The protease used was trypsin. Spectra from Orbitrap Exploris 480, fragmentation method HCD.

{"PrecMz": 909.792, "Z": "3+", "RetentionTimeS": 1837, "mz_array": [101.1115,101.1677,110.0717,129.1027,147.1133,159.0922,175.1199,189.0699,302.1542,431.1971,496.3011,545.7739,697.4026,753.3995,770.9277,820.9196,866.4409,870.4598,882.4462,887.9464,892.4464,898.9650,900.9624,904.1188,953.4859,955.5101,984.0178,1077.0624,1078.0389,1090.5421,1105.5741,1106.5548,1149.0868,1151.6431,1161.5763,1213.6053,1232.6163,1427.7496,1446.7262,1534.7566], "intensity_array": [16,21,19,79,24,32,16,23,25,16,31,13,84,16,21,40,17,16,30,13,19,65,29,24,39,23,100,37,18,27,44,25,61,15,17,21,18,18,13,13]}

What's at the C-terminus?
Arginine, R.

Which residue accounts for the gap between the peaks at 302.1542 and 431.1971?
Observed 129.0429, residue mass 129.0426, matched to glutamate (E).

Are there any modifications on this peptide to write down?
None to report.

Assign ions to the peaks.
110.07 (immonium H); 159.09 (immonium W); 175.12 (y1); 189.07 (b2); 302.15 (b3); 431.20 (b4); 496.30 (y4); 545.77 (y10^2+); 753.40 (y7); 820.92 (y16^2+); 870.46 (y17^2+); 882.45 (y8); 887.95 (b18^2+); 898.97 (y18^2+); 904.12 (precursor-17^3+); 953.49 (y9); 955.51 (y19^2+); 984.02 (y20^2+); 1077.06 (y21^2+); 1090.54 (y10); 1105.57 (y22^2+); 1149.09 (y23^2+); 1161.58 (y11); 1213.61 (y24^2+); 1232.62 (y12)

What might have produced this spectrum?
MGLESGWGLGVGHTLAAHAEAADLHAR (secure)

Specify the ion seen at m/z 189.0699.
The peak at m/z 189.0699 is b2: the first 2 residues (MG), charge 1+.

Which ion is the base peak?
Ion: y20^2+. m/z: 984.0178. Corresponds to the last 20 residues (GLGVGHTLAAHAEAADLHAR), charge 2+.

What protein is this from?
UPF0597 protein DVU_0440 (DVU_0440, Q72EX8, Nitratidesulfovibrio vulgaris), residues 227 to 253.

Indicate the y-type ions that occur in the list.
y1, y4, y7, y8, y9, y10, y11, y12, y16, y17, y18, y19, y20, y21, y22, y23 and y24.